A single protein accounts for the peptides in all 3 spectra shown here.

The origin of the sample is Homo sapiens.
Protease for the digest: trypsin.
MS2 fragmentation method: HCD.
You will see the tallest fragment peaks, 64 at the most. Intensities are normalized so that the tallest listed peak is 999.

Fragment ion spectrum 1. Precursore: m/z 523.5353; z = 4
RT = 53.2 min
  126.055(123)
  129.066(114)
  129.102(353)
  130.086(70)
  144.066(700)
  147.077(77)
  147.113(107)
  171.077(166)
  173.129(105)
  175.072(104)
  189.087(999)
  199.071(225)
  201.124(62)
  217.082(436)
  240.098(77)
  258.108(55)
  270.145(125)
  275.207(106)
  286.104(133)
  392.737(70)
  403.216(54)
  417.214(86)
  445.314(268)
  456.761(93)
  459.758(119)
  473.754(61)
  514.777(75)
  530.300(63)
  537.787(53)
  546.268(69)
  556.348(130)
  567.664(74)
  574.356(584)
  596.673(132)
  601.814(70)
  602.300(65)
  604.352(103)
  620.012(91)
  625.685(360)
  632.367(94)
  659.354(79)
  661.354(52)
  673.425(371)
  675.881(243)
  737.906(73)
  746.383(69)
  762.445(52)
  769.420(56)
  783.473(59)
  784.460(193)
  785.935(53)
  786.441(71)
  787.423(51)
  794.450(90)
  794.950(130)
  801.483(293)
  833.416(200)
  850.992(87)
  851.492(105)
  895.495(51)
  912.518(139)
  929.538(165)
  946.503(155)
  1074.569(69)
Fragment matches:
129.102: y1-18
130.086: y1-17
147.077: internal-SS-28
147.113: y1
173.129: internal-SL-28
175.072: internal-SS
189.087: a2
199.071: b2-18
201.124: internal-SL
217.082: b2
275.207: y2
286.104: b3-18
445.314: y4
456.761: y8-17(2+)
546.268: internal-LRM[+15.9949]E
556.348: y5-18
567.664: y14(3+)
574.356: y5
596.673: y15(3+)
625.685: y16(3+)
673.425: y6
737.906: y12(2+)
762.445: y13-64(2+)
783.473: y7-18
784.460: y7-17
785.935: y13-17(2+)
786.441: y13-17(2+) iso1
794.450: y13(2+)
794.950: y13(2+) iso1
801.483: y7
850.992: y14(2+)
851.492: y14(2+) iso1
912.518: y8-17
929.538: y8
Assignment: DTSSLLRM[+15.9949]ELQQVEGLKK - 99%

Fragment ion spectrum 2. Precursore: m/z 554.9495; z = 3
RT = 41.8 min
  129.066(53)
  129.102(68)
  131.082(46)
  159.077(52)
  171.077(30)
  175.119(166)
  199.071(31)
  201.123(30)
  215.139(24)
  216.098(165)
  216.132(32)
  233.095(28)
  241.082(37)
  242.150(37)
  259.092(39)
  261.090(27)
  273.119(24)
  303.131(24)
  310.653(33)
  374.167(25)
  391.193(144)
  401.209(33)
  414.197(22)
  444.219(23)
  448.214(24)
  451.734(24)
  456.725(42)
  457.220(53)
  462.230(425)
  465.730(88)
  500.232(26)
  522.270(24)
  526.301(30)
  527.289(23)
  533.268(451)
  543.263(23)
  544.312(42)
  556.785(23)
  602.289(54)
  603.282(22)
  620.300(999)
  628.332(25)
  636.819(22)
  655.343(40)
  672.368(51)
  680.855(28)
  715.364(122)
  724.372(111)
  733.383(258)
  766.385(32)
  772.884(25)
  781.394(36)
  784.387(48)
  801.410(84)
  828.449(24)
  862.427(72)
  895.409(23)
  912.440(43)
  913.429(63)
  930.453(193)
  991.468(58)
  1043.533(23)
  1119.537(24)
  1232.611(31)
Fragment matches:
131.082: internal-SA-28
159.077: internal-SA
175.119: y1
199.071: b2-17
201.123: internal-LS
216.098: b2
216.132: internal-SK
241.082: internal-EE-18
242.150: internal-LQ
259.092: internal-EE
273.119: y2-17
303.131: b3
310.653: y6(2+)
374.167: y3-17
391.193: y3
401.209: b7(2+)
414.197: b4-17
444.219: y4-18
456.725: b8-18(2+)
457.220: b8-17(2+)
462.230: y4
465.730: b8(2+)
500.232: internal-LQEE
522.270: b9(2+)
526.301: b5-18
533.268: y5
544.312: b5
556.785: b10-18(2+)
602.289: y6-18
620.300: y6
636.819: b12(2+)
655.343: b6-17
672.368: b6
680.855: y12(2+)
724.372: y13(2+)
733.383: y7
772.884: y14-17(2+)
781.394: y14(2+)
784.387: b7-17
801.410: b7
862.427: y8
912.440: b8-18
913.429: b8-17
930.453: b8
991.468: y9
1043.533: b9
1119.537: y10
1232.611: y11
Assignment: TNSKLQEELSAATDR - 99%

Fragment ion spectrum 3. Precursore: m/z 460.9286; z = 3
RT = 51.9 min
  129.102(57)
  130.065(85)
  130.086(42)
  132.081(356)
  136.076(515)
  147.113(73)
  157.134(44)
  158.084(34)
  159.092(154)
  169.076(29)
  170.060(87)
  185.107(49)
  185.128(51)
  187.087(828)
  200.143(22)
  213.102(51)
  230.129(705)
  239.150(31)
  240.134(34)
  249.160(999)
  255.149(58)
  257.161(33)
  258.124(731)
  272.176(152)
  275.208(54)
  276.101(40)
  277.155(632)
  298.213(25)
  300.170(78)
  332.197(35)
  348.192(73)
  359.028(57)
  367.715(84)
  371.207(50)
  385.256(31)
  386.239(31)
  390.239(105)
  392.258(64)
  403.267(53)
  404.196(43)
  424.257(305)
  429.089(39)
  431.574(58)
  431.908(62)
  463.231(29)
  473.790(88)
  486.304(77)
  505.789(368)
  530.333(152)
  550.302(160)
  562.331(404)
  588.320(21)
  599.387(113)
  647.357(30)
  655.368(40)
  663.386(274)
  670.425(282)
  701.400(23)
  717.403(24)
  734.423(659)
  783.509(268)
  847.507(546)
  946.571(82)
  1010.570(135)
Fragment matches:
129.102: y1-18
130.086: y1-17
136.076: Y immonium
147.113: y1
157.134: internal-LA-28
159.092: W immonium
185.128: internal-LA
230.129: a2
249.160: internal-LY-28
257.161: internal-QK
258.124: b2
272.176: internal-WL-28
275.208: y2
276.101: internal-M[+15.9949]Q
277.155: internal-LY
298.213: internal-LAL
300.170: internal-WL
332.197: y5(2+)
348.192: internal-YLA
367.715: y6(2+)
371.207: b3
385.256: y3-18
386.239: y3-17
390.239: internal-LYL
392.258: y7-64(2+)
403.267: y3
404.196: internal-M[+15.9949]QK
424.257: y7(2+)
463.231: internal-WLY
473.790: y8-64(2+)
486.304: y4-64
505.789: y8(2+)
530.333: y9-64(2+)
550.302: y4
562.331: y9(2+)
599.387: y5-64
647.357: b5
655.368: y10(2+)
663.386: y5
670.425: y6-64
717.403: y6-17
734.423: y6
783.509: y7-64
847.507: y7
946.571: y8-64
1010.570: y8
Assignment: AWLYLALM[+15.9949]QKK - 99%

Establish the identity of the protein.
RUN and FYVE domain-containing protein 1 (RUFY1, Q96T51).

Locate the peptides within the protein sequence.
AWLYLALMQKK (209-219), TNSKLQEELSAATDR (335-349), DTSSLLRMELQQVEGLKK (570-587).

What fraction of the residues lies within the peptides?
The sequence coverage is 44 of 708 residues, equal to 6%.